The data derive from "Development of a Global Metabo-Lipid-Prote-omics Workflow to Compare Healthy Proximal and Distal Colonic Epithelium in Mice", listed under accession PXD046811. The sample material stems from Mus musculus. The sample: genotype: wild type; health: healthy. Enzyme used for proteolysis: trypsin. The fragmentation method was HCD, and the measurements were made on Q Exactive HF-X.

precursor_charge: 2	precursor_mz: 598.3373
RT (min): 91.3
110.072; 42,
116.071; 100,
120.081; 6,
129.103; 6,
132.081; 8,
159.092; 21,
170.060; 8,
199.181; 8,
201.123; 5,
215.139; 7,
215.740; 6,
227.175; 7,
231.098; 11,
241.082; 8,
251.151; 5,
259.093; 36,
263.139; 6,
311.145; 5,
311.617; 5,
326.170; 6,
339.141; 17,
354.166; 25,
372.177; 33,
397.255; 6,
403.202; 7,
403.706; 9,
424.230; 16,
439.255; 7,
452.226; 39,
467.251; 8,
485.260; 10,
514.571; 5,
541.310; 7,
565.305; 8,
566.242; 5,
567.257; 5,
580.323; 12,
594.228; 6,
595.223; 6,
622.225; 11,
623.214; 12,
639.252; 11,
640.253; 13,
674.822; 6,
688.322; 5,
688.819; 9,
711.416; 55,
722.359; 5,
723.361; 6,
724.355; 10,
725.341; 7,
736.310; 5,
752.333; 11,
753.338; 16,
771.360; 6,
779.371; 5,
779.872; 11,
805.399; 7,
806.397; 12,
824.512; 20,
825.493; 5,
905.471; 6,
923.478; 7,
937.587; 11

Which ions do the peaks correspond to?
110.072 immonium H | 129.103 y(1)-H2O | 231.098 a(2) | 241.082 b(2)-H2O | 259.093 b(2) | 339.141 GGSH internal | 354.166 b(3)-H2O | 372.177 b(3) | 397.255 y(3) | 467.251 b(4)-H2O | 485.260 b(4) | 541.310 y(5) | 711.416 y(7) | 937.587 y(9)

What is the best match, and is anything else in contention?
1) EELLIGGSHLK, 0.99

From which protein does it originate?
Collagen alpha-1(VI) chain (Col6a1, Q04857), residues 137 to 147.